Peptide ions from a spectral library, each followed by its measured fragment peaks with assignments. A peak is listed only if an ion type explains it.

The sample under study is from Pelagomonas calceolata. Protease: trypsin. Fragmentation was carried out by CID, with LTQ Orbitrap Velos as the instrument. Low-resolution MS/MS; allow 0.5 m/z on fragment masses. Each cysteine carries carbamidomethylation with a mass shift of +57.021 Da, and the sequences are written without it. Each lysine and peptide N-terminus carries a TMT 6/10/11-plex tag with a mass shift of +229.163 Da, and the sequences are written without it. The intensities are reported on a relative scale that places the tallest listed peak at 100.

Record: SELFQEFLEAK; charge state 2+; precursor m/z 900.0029
289.3	10	a1
376.2	41	y1
418.2	24	a2
428.3	7	b2-H2O
446.2	99	b2
531.5	12	a3
558.4	15	y3-H2O
559.3	67	b3
576.3	43	y3
577.5	16	y3 13C
678.4	22	a4
689.5	38	y4
706.5	51	b4
819.6	7	y5-NH3
834.4	50	b5
835.6	16	b5 13C
836.5	100	y5
837.6	38	y5 13C
947.6	15	y6-H2O
963.6	55	b6
964.6	32	b6 13C
965.7	50	y6
966.7	27	y6 13C
1075.7	7	y7-H2O
1076.6	19	y7-NH3
1077.7	9	y7-NH3 13C
1093.7	53	y7
1094.8	27	y7 13C
1110.6	49	b7
1111.7	32	b7 13C
1222.7	7	y8-H2O
1223.7	37	b8
1224.6	25	b8 13C
1240.9	52	y8
1241.8	37	y8 13C
1352.8	68	b9
1482.8	7	y10
Confidence: near certain

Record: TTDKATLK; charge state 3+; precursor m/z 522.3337
376.3	70	y1
377.4	12	y1 13C
414.2	14	b2-H2O
453.0	18	b4^2
472.3	15	y2-NH3
547.4	100	b3
548.3	27	b3 13C
590.5	18	y3
595.6	25	b7^2
618.0	25	y7^2
Confidence: near certain

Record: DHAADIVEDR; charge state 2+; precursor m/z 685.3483
290.3	23	y2
345.2	37	b1
370.4	31	b5^2
419.3	5	y3
454.3	6	a2
482.2	15	b2
483.2	4	b2 13C
518.3	6	y4
519.4	3	y4 13C
553.3	15	b3
554.4	3	b3 13C
606.2	3	b4-H2O
613.3	3	y5-H2O
614.4	6	y5-NH3
624.3	11	b4
631.3	100	y5
632.3	24	y5 13C
721.3	12	b5-H2O
739.4	91	b5
740.3	22	b5 13C
746.4	9	y6
817.5	17	y7
818.4	4	y7 13C
852.4	16	b6
853.5	3	b6 13C
888.4	17	y8
889.4	7	y8 13C
1025.5	34	y9
1026.6	13	y9 13C
1062.6	3	b8-H2O
1080.5	28	b8
1081.6	10	b8 13C
1195.6	30	b9
1196.8	15	b9 13C
Confidence: near certain

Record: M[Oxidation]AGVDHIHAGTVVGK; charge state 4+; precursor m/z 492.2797
266.7	15	y3^2
376.3	11	y1
377.5	2	y1 13C
431.1	8	y7^2
433.4	100	y2
434.3	18	y2 13C
446.2	26	b11^3
512.3	28	b13^3
531.2	11	b14^3
532.4	32	y3
533.4	7	y3 13C
554.0	7	b8^2
589.4	3	b9^2
604.3	2	b4
618.1	5	b10^2
659.5	42	b11-H2O^2
668.5	20	b11^2
709.0	33	b12-H2O^2
718.0	45	b12^2
767.4	2	b13^2
Confidence: near certain

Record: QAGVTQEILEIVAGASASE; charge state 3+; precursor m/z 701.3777
235.1	6	y2
446.2	2	y5-H2O
464.2	5	y5
472.4	13	b7^2
503.3	9	y6-H2O
504.4	1	y6-H2O 13C
514.8	2	y11-H2O^2
521.3	32	y6
522.4	5	y6 13C
528.9	31	b8^2
574.3	3	y7-H2O
585.4	26	b4
592.3	14	y7
593.3	4	y7 13C
640.9	3	b10-H2O^2
650.0	29	b10^2
706.6	45	b11^2
756.2	99	b12^2
791.7	100	b13^2
804.5	4	y9
814.5	3	b6
820.3	34	b14^2
855.8	48	b15^2
899.3	16	b16^2
925.8	16	b17-H2O^2
933.5	4	y10
943.5	6	b7
944.6	1	b7 13C
978.4	30	b18^2
1046.6	3	y11
1056.7	5	b8
Confidence: near certain

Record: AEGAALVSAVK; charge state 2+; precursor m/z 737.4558
273.2	10	a1
301.2	14	b1
376.2	68	y1
377.3	12	y1 13C
430.2	38	b2
475.3	42	y2
476.4	12	y2 13C
487.3	28	b3
530.4	18	a4
546.4	29	y3
547.4	10	y3 13C
558.3	62	b4
559.3	24	b4 13C
615.5	10	y4-H2O
629.3	100	b5
630.4	28	b5 13C
633.4	99	y4
634.4	23	y4 13C
742.5	49	b6
743.5	11	b6 13C
841.6	58	b7
842.6	24	b7 13C
845.6	41	y6
846.7	14	y6 13C
910.6	20	b8-H2O
916.7	38	y7
917.6	15	y7 13C
928.6	25	b8
929.7	16	b8 13C
981.6	25	b9-H2O
982.6	14	b9-H2O 13C
987.7	18	y8
999.6	18	b9
1000.7	11	b9 13C
1044.8	39	y9
1045.7	12	y9 13C
1098.7	20	b10
1099.7	14	b10 13C
1173.8	15	y10
1174.8	12	y10 13C
Confidence: near certain